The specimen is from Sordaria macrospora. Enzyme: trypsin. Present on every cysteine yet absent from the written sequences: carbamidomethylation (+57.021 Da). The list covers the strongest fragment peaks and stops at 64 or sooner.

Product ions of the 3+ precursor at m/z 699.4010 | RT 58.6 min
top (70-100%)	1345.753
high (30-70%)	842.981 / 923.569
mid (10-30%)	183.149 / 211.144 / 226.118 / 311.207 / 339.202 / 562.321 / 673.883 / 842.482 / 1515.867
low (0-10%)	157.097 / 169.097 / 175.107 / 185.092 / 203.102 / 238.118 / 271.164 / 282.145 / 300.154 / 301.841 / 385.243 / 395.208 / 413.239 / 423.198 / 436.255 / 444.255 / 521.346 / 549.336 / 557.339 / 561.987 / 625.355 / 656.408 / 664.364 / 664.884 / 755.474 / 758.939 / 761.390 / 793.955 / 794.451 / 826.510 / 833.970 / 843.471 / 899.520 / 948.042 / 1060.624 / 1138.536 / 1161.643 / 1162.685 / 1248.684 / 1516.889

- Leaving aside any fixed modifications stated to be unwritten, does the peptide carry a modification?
  Modifications to report: none.

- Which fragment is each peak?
  444.26 y_4, 557.34 y_5 +I, 656.41 y_6 +V, 755.47 y_7 +V, 826.51 y_8 +A, 923.57 y_9 +P, 1060.62 y_10 +H, 1345.75 y_13 +PST, 1515.87 y_15 +GI, 793.96 y_16^2 +A, 842.48 y_17^2 +P, 203.10 b_2 +TT, 300.15 b_3 +P, 413.24 b_4 +L, 833.97 y_17-NH3^2, 185.09 b_2-H2O, 282.15 b_3-H2O, 175.11 a_2, 385.24 a_4, 169.10 internal PA, 183.15 internal PL-CO, 211.14 internal PL, 226.12 internal PAG, 339.20 internal LPAG, 423.20 internal PSTH, 436.26 internal PLPAG, 549.34 internal PLPAGI

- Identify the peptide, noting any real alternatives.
  TTPLPAGIPSTHPAVVITAPR, 0.99